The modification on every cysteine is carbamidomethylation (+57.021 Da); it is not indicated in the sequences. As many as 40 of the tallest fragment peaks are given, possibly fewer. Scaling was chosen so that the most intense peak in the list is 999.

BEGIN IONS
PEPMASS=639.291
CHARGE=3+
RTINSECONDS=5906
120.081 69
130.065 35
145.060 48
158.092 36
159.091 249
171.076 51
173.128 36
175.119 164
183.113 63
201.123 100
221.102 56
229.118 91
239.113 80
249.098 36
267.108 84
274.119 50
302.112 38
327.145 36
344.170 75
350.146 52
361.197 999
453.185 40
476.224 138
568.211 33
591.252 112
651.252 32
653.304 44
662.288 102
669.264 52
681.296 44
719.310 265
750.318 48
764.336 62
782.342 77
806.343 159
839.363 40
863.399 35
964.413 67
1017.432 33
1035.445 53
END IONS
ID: IDWEHTVAGTSGADDWR [0.99]
Modified residues: none; Elemental formula: C83H118N24O29; Theoretical neutral mass: 1914.8497 Da; Intensity explained: 87%; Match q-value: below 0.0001
Peak labels: 145.060: int(SG); 158.092: y1-NH3+; 159.091: W immonium; 175.119: y1+; 201.123: a2+; 221.102: int(HT-H2O); 229.118: b2+; 239.113: int(HT); 249.098: int(EH-H2O); 267.108: int(EH); 274.119: int(DW-CO); 302.112: int(DW); 344.170: y2-NH3+; 361.197: y2+; 453.185: int(WEH); 476.224: y3+; 568.211: int(DWEH); 591.252: y4+; 653.304: a5+; 662.288: y5+; 681.296: b5+; 719.310: y6+; 764.336: b6-H2O+; 782.342: b6+; 806.343: y7+; 863.399: b7-H2O+; 964.413: y9+; 1017.432: y10-H2O+; 1035.445: y10+

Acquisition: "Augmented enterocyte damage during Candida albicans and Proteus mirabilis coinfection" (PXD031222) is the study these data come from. The study's record names Candida albicans and Proteus mirabilis HI4320. Experimental condition: strain: HI4320; medium: KBM cell culture medium; treatment: none (unconditioned medium); time: 5 h. The digestion used trypsin. Spectrometer: Q Exactive HF.